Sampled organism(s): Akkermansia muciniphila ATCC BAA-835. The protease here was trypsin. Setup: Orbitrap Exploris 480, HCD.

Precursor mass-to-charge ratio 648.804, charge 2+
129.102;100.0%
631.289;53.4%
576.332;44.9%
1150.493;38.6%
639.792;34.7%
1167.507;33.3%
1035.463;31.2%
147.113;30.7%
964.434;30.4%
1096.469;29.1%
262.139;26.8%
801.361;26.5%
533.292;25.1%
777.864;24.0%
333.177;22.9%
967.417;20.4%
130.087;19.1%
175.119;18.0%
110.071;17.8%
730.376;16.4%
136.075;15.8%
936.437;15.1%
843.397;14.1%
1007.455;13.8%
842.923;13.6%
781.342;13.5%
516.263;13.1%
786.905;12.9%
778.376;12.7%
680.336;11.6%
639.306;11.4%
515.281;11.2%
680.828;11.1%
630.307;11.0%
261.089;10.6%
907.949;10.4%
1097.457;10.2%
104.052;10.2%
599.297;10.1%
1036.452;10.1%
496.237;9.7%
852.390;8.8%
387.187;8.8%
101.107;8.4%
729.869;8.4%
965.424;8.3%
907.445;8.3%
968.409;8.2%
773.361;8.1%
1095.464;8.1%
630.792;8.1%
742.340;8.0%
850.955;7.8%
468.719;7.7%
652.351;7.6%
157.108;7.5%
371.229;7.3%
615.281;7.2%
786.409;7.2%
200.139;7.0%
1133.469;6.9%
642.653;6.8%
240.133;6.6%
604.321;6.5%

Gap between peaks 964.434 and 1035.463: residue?
Subtraction gives 71.029, which matches the residue mass of alanine (A) (71.037).

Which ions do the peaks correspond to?
- 101.107: imm. K
- 129.102: y(1)-H2O+
- 130.087: y(1)-NH3+
- 136.075: imm. Y
- 147.113: y(1)+
- 262.139: y(2)+
- 333.177: y(3)+
- 496.237: y(4)+
- 615.281: b(5)+
- 639.792: precursor-H2O++
- 801.361: b(6)+
- 936.437: a(7)+
- 964.434: b(7)+
- 1035.463: b(8)+
- 1133.469: b(9)-NH3+
- 1150.493: b(9)+

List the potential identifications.
NTERNWYADK
Match confidence: 99%

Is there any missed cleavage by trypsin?
1, after R4.

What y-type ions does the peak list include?
y1, y2, y3 and y4.